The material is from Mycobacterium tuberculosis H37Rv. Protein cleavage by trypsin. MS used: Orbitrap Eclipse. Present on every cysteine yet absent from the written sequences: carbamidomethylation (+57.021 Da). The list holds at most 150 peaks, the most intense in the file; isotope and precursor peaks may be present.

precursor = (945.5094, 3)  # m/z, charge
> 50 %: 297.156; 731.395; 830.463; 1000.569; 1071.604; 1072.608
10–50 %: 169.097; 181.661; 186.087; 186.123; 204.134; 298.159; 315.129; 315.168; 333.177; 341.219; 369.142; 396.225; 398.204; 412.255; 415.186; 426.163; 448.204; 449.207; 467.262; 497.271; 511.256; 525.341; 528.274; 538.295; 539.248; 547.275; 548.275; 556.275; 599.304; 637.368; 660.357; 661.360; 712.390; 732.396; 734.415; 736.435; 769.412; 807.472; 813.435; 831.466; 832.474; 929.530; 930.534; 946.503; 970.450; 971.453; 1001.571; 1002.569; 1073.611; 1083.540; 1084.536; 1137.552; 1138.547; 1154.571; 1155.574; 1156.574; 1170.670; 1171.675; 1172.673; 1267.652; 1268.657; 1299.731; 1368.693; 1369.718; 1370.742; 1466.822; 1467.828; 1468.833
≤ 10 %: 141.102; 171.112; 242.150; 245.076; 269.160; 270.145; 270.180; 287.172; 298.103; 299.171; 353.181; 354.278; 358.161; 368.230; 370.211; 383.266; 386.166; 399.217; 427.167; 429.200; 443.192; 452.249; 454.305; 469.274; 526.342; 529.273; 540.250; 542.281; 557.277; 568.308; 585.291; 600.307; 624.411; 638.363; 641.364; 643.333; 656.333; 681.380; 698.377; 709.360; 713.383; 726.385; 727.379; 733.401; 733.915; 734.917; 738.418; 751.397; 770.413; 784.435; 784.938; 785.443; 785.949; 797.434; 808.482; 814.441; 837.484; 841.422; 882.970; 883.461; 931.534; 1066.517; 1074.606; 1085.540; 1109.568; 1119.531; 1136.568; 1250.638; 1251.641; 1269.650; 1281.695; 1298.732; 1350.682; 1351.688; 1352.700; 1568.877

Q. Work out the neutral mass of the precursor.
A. (m/z − 1.00728) × 3 = 2833.506 Da.

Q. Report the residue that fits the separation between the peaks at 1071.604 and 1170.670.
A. The peaks are 99.066 apart, matching valine (V) with residue mass 99.068.

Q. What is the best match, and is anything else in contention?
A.
- ANEAGIGLDELAITPAQVAAVVALVDEGK (99%)

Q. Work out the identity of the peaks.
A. 204.134 y2 +GK | 333.177 y3 +E | 448.204 y4 +D | 547.275 y5 +V | 660.357 y6 +L | 731.395 y7 +A | 830.463 y8 +V | 929.530 y9 +V | 1000.569 y10 +A | 1071.604 y11 +A | 1170.670 y12 +V | 1298.732 y13 +Q | 1466.822 y15 +PA | 733.915 y15++ | 784.435 y16++ +T | 186.087 b2 +AN | 315.129 b3 +E | 386.166 b4 +A | 443.192 b5 +G | 556.275 b6 +I | 726.385 b8 +GL | 970.450 b10 +DE | 1083.540 b11 +L | 1154.571 b12 +A | 1267.652 b13 +I | 1368.693 b14 +T | 186.123 y2-H2O | 315.168 y3-H2O | 643.333 y6-NH3 | 713.383 y7-H2O | 813.435 y8-NH3 | 1281.695 y13-NH3 | 298.103 b3-NH3 | 369.142 b4-NH3 | 426.163 b5-NH3 | 539.248 b6-NH3 | 1136.568 b12-H2O | 1137.552 b12-NH3 | 1250.638 b13-NH3 | 1350.682 b14-H2O | 1351.688 b14-NH3 | 141.102 PA-CO internal | 169.097 PA internal | 171.112 GI internal | 242.150 AGI internal | 245.076 DE internal | 270.145 TPA internal | 270.180 AVV internal | 297.156 PAQ internal | 299.171 AQV internal | 341.219 GIGL internal | 358.161 LDE internal | 370.211 AQVA internal | 383.266 VVAL internal | 396.225 PAQV internal | 398.204 TPAQ internal | 429.200 DELA internal | 467.262 PAQVA internal | 538.295 PAQVAA internal | 298.159 PAQ internal iso1 | 427.167 b5-NH3 iso1 | 449.207 y4 iso1 | 540.250 b6-NH3 iso1 | 548.275 y5 iso1 | 557.277 b6 iso1 | 661.360 y6 iso1 | 732.396 y7 iso1 | 733.401 y7 iso2 | 784.938 y16++ iso1 | 785.443 y16++ iso2 | 785.949 y16++ iso3 | 814.441 y8-NH3 iso1 | 831.466 y8 iso1 | 832.474 y8 iso2 | 930.534 y9 iso1 | 931.534 y9 iso2 | 971.453 b10 iso1 | 1001.571 y10 iso1 | 1002.569 y10 iso2 | 1072.608 y11 iso1 | 1073.611 y11 iso2 | 1074.606 y11 iso3 | 1084.536 b11 iso1 | 1085.540 b11 iso2 | 1138.547 b12-NH3 iso1 | 1155.574 b12 iso1 | 1156.574 b12 iso2 | 1171.675 y12 iso1 | 1172.673 y12 iso2 | 1251.641 b13-NH3 iso1 | 1268.657 b13 iso1 | 1269.650 b13 iso2 | 1352.700 b14-NH3 iso1 | 1467.828 y15 iso1 | 1468.833 y15 iso2

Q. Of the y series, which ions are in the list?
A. y2, y3, y4, y5, y6, y7, y8, y9, y10, y11, y12, y13, y15 and y16.